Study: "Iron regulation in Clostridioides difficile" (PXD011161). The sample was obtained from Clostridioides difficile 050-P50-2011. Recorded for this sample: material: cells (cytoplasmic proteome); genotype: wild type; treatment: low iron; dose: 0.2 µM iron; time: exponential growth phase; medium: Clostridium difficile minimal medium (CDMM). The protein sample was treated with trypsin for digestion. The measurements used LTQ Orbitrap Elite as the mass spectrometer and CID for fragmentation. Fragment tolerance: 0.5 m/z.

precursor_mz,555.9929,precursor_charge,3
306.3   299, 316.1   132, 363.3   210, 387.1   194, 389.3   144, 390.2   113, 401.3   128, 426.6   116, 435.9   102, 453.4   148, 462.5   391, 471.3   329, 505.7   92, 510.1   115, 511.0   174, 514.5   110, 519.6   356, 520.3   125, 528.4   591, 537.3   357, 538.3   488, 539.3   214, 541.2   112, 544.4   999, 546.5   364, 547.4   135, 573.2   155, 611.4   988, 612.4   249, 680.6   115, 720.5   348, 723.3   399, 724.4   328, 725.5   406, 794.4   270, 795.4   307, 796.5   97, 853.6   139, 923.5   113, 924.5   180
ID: EGLKNVTAGANPILLR - high
Chemical formula: C73H128N22O22; Precursor mass error: -0.3 ppm; Matched intensity: 38%; Neutral mass: 1664.957 Da; Residues whose order the peaks leave open: E1-T7, L14-R16
Assigned peaks: y5^2+ 306.3, y3 401.3, b9^2+ 435.9, b10-18^2+ or y9^2+ 462.5, b10^2+ 471.3, y4 514.5, b11^2+ 528.4, y5 611.4, y5 isotope 612.4, y6 725.5, y8 853.6, b10-18 923.5, y9 924.5